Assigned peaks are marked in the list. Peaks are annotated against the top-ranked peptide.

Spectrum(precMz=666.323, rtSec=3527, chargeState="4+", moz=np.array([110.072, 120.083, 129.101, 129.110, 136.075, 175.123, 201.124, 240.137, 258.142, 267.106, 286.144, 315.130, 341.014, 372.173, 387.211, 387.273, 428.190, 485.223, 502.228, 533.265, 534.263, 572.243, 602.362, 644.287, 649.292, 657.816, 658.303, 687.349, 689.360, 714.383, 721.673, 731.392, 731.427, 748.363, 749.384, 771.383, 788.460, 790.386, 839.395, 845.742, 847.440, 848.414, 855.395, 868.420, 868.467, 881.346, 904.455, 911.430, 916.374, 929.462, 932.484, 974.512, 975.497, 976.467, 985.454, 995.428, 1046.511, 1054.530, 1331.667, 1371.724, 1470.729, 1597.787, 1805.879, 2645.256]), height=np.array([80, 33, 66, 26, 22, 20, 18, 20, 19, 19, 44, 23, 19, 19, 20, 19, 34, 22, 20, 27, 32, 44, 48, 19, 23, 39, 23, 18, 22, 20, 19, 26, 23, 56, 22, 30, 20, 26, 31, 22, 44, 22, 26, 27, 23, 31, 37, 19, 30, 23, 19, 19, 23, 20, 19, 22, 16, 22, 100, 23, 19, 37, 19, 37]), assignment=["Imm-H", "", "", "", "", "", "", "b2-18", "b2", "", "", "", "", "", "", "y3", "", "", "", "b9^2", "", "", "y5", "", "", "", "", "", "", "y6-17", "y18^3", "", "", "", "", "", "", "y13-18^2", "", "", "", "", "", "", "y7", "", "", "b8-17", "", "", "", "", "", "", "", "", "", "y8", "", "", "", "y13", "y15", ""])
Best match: KEELEEVAHELAETE(cam)HENTVLR
Probability correct: 0.30
Precursor neutral mass: 2661.263 Da

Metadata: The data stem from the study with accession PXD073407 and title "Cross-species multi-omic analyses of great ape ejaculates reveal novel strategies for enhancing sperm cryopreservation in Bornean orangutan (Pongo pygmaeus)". The study's record names Pan troglodytes and Pongo pygmaeus. Recorded for this sample: material: sperm cells. Digestion of the proteins employed trypsin. The instrument used was Orbitrap Fusion.